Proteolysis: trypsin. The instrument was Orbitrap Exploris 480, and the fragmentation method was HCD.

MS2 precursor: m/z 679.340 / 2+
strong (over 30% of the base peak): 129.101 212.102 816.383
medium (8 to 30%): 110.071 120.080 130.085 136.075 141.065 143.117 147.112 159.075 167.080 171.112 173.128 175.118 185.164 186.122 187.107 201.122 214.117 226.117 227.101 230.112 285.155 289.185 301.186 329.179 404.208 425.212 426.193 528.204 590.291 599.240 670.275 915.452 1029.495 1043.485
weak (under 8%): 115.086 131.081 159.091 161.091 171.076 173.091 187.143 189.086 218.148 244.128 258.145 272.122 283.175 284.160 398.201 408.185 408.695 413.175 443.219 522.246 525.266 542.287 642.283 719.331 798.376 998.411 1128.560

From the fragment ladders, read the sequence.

The neutral mass of the precursor (m/z 679.340, 2+) is 1356.665 Da.

y ladder (C-terminus first), start = water + proton (19.018):
y1 147.112: +128.094 = K
y2 218.148: +71.036 = A
y3 289.185: +71.037 = A
y4 404.208: +115.023 = D
y5 590.291: +186.083 = W
y6 719.331: +129.040 = E
y7 816.383: +97.052 = P
y8 915.452: +99.069 = V
y9 1029.495: +114.043 = N
y10 1128.560: +99.065 = V
Beyond the last y ion, up to the whole peptide (MH+): 229.11 = tentatively Q + T, order unknown

b fragments, read from the N-terminus, starting with one proton (1.007):
b2 159.075: +158.068 = tentatively A + S, or G + T, order unknown
b3 230.112: +71.037 = A
b4 329.179: +99.067 = V
b5 443.219: +114.040 = N
b6 542.287: +99.068 = V

From these steps alone: [158.068]AVNVPEWDAAK.

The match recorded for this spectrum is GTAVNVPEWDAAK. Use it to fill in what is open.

Gap 158.068 -> GT (158.069)
Its calculated mass is 1356.667 Da, and the precursor gives 1356.665.

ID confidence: 0.99
Peaks accounted for: y_1 +K at 147.112, y_2 +A at 218.148, y_3 +A at 289.185, y_4 +D at 404.208, y_5 +W at 590.291, y_6 +E at 719.331, y_7 +P at 816.383, y_7²⁺ at 408.695, y_8 +V at 915.452, y_9 +N at 1029.495, y_10 +V at 1128.560, b_2 +GT at 159.075, b_3 +A at 230.112, b_4 +V at 329.179, b_5 +N at 443.219, b_6 +V at 542.287, y_1-H2O at 129.101, y_1-NH3 at 130.085, y_2-NH3 at 201.122, y_7-H2O at 798.376, b_2-H2O at 141.065, b_3-H2O at 212.102, b_5-H2O at 425.212, b_5-NH3 at 426.193, b_6-NH3 at 525.266, a_2 at 131.081, a_4 at 301.186, AV-CO internal at 143.117, AV internal at 171.112, TA internal at 173.091, VN-CO internal at 186.122, VN internal at 214.117, PE internal at 227.101, AVN internal at 285.155, PEWD internal at 528.204, PEWDA internal at 599.240, PEWDAA internal at 670.275, immonium W at 159.091